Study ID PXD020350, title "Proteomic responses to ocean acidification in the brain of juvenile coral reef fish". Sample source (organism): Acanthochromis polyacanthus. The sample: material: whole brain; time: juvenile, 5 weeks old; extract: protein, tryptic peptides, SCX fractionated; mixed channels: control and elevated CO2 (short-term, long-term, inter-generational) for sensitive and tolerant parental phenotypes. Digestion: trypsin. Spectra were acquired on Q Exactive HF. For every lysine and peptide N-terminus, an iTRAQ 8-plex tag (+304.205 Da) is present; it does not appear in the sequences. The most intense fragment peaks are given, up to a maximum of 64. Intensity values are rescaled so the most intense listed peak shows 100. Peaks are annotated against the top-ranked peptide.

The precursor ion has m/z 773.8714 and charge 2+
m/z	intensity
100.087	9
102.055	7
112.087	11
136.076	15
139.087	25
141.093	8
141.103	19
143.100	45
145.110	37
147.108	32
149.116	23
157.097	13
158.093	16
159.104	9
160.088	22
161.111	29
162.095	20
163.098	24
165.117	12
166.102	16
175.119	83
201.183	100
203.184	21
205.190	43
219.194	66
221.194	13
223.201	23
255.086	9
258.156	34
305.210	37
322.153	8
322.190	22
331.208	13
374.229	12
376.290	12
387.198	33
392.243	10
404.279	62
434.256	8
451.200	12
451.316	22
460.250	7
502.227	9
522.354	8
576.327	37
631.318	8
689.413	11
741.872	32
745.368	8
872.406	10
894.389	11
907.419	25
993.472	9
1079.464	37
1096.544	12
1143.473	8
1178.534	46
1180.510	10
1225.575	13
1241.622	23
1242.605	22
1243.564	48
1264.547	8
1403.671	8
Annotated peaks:
- y1, 175.119
- y2, 322.153
- y3, 451.200
- y9, 1143.473
- b1, 404.279
- b3, 576.327
- b4, 689.413
- b7, 1096.544
- b8, 1225.575
- y1-NH3, 158.093
- y2-CH4SO, 258.156
- y3-CH4SO, 387.198
- y4-CH4SO, 502.227
- y7-CH4SO, 907.419
- y9-CH4SO, 1079.464
- a1, 376.290
- p-CH4SO++, 741.872
- immonium E, 102.055
- immonium R-NH3, 112.087
- immonium Y, 136.076
- whole tag, 305.210
Potential peptides:
1. VGDLYEDEM[Oxidation]R (99%)
Mods: oxidation on M9 | Elemental formula: C58[13C]7H103N16[15N]O24S | Theoretical neutral mass: 1545.7288 Da | Error: -0.3 ppm | Matched intensity: 35% | Residues the ladder does not order: G2-D3, Y5-D7